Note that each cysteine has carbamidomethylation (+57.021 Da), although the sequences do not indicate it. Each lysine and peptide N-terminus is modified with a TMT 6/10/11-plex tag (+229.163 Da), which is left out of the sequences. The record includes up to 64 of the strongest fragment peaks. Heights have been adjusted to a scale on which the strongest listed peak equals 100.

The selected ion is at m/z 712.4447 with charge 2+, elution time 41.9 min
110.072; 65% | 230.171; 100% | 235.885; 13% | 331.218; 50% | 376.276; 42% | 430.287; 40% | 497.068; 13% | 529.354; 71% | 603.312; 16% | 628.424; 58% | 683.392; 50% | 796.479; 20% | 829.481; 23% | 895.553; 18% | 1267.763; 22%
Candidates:
  TVVVLSGYK (confidence 0.99)
Modified residues: only the fixed ones; Formula: C61[13C]8H116N12[15N]2O17; Error: -7.3 ppm; Backbone bonds with an ion: 6 of 8; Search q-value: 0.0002; Protein match: Cytochrome P450 2K22 (cyp2k22, A0AC58J0Y3)
Interpreted peaks:
  230.171 whole tag
  529.354 b3
  628.424 b4
  683.392 y4
  331.218 b1
  376.276 y1
  430.287 b2
  796.479 y5
  895.553 y6

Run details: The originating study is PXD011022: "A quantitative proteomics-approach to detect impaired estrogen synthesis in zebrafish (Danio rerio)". Sample from Danio rerio. Sample details: material: liver; time: 21 days exposure. The peptides result from digestion with trypsin. Analysis was carried out on Q Exactive.